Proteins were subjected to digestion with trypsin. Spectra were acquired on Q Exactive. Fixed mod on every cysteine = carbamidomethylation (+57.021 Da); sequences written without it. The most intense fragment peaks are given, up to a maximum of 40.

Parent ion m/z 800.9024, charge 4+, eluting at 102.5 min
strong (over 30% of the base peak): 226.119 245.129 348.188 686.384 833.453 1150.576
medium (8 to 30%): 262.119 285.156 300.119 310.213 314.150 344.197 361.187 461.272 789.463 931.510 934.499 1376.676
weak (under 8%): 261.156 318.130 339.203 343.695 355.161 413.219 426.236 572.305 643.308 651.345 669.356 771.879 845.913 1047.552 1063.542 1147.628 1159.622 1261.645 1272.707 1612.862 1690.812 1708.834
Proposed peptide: FNVLHWHIVDDPSFPFVSETFPQLSNK, secure, 99%
Monoisotopic mass: 3199.5767 Da; Precursor error: +1.2 ppm; Cleavages seen: 13 of 26; Neutral mass: 3199.580 Da; Residues the ladder does not order: F1-N2, L4-I8, V9-D10, P12-V17, P22-Q23, N26-K27
Assignments:
PQ internal 226.119
FP internal 245.129
y2 261.156
b2 262.119
DPS internal 300.119
SET internal 318.130
PQL internal 339.203
y6^2 343.695
PFV internal 344.197
y3 348.188
b3 361.187
PQLS internal 426.236
y4 461.272
y5-17 572.305
y6-17 669.356
y6 686.384
b13-18^2 771.879
y7 833.453
y8 934.499
b8 1047.552
y9 1063.542
y10 1150.576
b10 1261.645
b11 1376.676
b14-17 1690.812